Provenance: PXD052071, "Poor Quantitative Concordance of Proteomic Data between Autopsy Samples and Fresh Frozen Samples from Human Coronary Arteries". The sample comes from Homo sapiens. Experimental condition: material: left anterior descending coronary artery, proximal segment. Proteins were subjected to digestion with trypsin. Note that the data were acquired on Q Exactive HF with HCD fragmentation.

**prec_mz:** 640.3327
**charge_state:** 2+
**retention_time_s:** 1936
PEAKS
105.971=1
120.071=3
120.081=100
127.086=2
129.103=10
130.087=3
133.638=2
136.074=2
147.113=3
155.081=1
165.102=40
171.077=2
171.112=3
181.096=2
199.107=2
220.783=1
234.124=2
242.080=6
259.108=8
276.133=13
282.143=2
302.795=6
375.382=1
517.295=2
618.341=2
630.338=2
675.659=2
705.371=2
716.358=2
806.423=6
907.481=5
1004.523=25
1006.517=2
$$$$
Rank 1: FQPTTSTGIAEK (very high)
Modified residues: none
Matched intensity: 70%
Protein match: Versican core protein (VCAN, P13611)
Marked peaks: 120.081: immonium F, 129.103: y1-H2O, 130.087: y1-NH3, 147.113: y1, 171.112: internal-GI, 181.096: internal-PT-H2O, 199.107: internal-PT, 259.108: b2-NH3, 276.133: b2, 517.295: y5, 618.341: y6, 705.371: y7, 806.423: y8, 907.481: y9, 1004.523: b10